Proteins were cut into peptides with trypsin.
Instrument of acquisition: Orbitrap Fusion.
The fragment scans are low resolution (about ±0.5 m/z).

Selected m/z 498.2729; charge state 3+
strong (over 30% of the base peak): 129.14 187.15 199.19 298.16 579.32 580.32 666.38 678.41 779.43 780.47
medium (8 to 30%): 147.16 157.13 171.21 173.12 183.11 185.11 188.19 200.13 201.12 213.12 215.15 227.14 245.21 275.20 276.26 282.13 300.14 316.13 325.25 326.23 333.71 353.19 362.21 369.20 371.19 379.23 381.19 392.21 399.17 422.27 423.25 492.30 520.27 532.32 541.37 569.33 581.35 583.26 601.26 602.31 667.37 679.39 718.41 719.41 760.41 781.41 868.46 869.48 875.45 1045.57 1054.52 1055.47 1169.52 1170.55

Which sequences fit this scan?
* IIPDSVSDPFFKK - 0.99

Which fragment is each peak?
- 129.14: y1-H2O
- 147.16: y1
- 199.19: a2
- 227.14: b2
- 275.20: y2
- 333.71: y5++
- 422.27: y3
- 492.30: precursor-H2O+++
- 569.33: y4
- 666.38: y5
- 667.37: y5 M+1
- 868.46: y7
- 869.48: y7 M+1
- 1054.52: y9
- 1055.47: y9 M+1
- 1169.52: y10
- 1170.55: y10 M+1

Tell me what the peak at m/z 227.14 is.
Identity of m/z 227.14: b2 - the first 2 residues (II), charge 1+.

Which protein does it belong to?
arsenite-transporting ATPase (Tery_0013, Q11AD6), residues 249 to 261.